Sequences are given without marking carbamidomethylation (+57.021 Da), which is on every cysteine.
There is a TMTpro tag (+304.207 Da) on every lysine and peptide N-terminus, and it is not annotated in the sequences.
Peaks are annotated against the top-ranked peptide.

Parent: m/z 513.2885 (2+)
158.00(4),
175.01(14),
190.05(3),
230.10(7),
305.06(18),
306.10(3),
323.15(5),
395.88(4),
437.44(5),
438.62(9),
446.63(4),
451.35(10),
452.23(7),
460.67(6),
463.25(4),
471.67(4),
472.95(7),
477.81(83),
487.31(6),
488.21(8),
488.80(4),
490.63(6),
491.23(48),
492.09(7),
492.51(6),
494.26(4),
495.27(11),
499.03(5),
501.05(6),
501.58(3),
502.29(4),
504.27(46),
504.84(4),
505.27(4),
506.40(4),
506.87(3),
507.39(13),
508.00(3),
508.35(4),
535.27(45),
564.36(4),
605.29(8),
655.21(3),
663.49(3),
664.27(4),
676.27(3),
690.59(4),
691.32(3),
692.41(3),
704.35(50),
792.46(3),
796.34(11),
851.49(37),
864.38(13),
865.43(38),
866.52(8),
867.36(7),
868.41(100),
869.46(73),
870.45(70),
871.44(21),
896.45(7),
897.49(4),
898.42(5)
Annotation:
ion	m/z
y1	175.01
y5	535.27
y6	664.27
b2	491.23
b4	605.29
b5	704.35
b6	851.49
y2-NH3	305.06
a2	463.25
parent-H2O²⁺	504.27
b2 M+1	492.09
Peptide matches: {"GEGGVFR": "99%"}
Modified residues: only the fixed ones
Chemical formula: C39[13C]7H73N11[15N]2O13
Calculated monoisotopic mass: 1024.5626 Da
Intensity explained: 30%
Bonds covered: 5 of 6
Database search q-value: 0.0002
Protein match: Phosphoenolpyruvate carboxykinase [GTP] (pckG, A0A291QF74)
Position in protein: 119-125
Precursor neutral mass: 1024.562 Da
Order not shown by the fragments: none

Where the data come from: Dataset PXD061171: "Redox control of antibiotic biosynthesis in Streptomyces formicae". Source organism: Streptomyces formicae. enzyme=trypsin. Fragmentation was carried out by CID, with Orbitrap Eclipse as the instrument. The fragment scans are low resolution (about ±0.5 m/z).